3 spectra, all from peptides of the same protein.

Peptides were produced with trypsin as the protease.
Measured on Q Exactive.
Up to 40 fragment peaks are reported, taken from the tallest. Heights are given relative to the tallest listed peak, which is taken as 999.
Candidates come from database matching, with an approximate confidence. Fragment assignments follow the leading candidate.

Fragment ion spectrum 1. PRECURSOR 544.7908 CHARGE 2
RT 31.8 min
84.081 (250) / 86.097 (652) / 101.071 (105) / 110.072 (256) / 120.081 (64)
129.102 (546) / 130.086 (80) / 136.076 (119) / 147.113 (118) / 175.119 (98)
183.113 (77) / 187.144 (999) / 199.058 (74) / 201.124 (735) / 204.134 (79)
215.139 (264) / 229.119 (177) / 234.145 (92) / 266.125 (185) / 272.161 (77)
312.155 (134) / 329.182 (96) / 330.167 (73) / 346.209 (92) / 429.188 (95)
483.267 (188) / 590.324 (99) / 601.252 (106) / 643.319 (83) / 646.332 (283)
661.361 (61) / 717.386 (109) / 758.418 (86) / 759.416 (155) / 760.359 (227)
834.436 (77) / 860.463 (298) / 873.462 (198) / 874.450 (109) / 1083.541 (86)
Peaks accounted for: 147.113 = y1 +K, 346.209 = y3 +QA, 483.267 = y4 +H, 646.332 = y5 +Y, 759.416 = y6 +L, 860.463 = y7 +T, 229.119 = b2 +DL, 330.167 = b3 +T, 129.102 = y1-H2O, 130.086 = y1-NH3, 329.182 = y3-NH3, 312.155 = b3-H2O, 201.124 = a2, 187.144 = LT-CO internal, 215.139 = LT internal, 266.125 = HQ internal, 429.188 = YHQ internal, 84.081 = immonium K-NH3, 86.097 = immonium L/I, 101.071 = immonium Q, 110.072 = immonium H, 136.076 = immonium Y
Best candidate: DLTLYHQAK, 99%

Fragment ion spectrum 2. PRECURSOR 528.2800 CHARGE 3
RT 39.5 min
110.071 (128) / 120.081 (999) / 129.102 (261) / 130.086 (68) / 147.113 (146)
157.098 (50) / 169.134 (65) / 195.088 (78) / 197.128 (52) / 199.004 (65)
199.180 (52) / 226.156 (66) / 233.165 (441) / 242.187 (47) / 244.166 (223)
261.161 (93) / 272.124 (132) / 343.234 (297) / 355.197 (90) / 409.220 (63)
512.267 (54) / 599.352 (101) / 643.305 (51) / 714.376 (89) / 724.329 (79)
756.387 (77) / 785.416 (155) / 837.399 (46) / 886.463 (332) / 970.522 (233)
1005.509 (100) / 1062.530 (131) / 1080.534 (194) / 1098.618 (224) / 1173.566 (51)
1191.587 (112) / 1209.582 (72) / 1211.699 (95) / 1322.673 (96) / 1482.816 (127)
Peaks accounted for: 147.113 = y1 +K, 244.166 = y2 +P, 599.352 = y5 +INQ, 714.376 = y6 +D, 785.416 = y7 +A, 886.463 = y8 +T, 512.267 = y9 2+ +H, 1080.534 = y10 +G, 1209.582 = y11 +E, 1322.673 = y12 +I, 261.161 = b2 +FL, 129.102 = y1-H2O, 130.086 = y1-NH3, 226.156 = y2-H2O, 355.197 = y3-NH3, 1005.509 = y9-H2O, 1062.530 = y10-H2O, 1191.587 = y11-H2O, 233.165 = a2, 195.088 = GH internal, 110.071 = immonium H, 120.081 = immonium F
Best candidate: FLIEGHTADINQPK, 99%

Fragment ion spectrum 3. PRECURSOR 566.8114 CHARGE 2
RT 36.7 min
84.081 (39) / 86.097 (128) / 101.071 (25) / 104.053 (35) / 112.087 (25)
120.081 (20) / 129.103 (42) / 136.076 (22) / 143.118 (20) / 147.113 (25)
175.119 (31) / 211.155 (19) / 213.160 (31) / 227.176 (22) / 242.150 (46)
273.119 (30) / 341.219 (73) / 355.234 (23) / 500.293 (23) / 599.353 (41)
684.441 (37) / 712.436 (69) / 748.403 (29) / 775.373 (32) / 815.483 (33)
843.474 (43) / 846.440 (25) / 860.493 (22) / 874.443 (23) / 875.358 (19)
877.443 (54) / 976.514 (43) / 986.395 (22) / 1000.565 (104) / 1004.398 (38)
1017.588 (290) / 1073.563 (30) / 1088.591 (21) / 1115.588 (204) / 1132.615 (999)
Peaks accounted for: 748.403 = y6, 877.443 = y7 +E, 976.514 = y8 +V, 599.353 = b5, 712.436 = b6 +I, 843.474 = b7 +M, 500.293 = b8 2+ +R, 273.119 = y2-NH3, 684.441 = a6, 815.483 = a7, 1132.615 = prec, 86.097 = immonium L/I, 104.053 = immonium M, 112.087 = immonium R-NH3
Best candidate: RVEITIMRD, 99%

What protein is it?
OmpA family protein (FUT82_08765, A0A0B7GWQ9, Treponema phagedenis).

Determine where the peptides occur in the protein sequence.
DLTLYHQAK (122-130), FLIEGHTADINQPK (364-377), RVEITIMRD (429-437).

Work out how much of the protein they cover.
7% of the protein: 32 of 437 residues.